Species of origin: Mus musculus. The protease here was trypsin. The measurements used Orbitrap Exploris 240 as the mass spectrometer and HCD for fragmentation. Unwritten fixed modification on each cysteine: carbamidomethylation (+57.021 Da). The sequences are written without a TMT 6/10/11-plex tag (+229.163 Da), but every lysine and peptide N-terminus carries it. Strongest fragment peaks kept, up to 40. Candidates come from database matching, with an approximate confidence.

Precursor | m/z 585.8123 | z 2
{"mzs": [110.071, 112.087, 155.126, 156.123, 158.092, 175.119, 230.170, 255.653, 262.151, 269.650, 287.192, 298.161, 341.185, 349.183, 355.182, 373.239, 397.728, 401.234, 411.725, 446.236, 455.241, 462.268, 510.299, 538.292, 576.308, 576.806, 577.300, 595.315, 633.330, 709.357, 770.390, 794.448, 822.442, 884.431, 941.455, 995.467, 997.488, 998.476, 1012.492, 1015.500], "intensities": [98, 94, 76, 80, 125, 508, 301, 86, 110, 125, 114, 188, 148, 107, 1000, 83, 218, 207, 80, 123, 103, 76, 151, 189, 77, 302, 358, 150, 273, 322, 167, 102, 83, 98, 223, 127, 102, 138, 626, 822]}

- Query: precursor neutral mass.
  M = (m/z − 1.00728) × 2 = 1169.610 Da.

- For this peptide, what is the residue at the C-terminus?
  R = arginine.

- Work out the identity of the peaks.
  {"y1": 175.119, "y2": 262.151, "y3": 349.183, "y4": 462.268, "y5": 576.308, "y6": 633.330, "y7": 770.390, "y8": 884.431, "b1": 287.192, "b2": 401.234, "b3": 538.292, "b4": 595.315, "b4(2+)": 298.161, "b5": 709.357, "b5(2+)": 355.182, "b6": 822.442, "b6(2+)": 411.725, "b7(2+)": 455.241, "y1-NH3": 158.092, "b7-H2O(2+)": 446.236, "a2": 373.239, "a3": 510.299, "a6": 794.448, "prec-H2O(2+)": 576.806, "prec-NH3(2+)": 577.300, "H immonium": 110.071, "R-NH3 immonium": 112.087, "tag ion": 230.170}

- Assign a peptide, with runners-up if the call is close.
  #1 GNHGNISSR	99%

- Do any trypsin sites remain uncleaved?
  Count: 0.

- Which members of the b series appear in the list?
  b1, b2, b3, b4, b5, b6 and b7.

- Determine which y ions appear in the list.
  y1, y2, y3, y4, y5, y6, y7 and y8.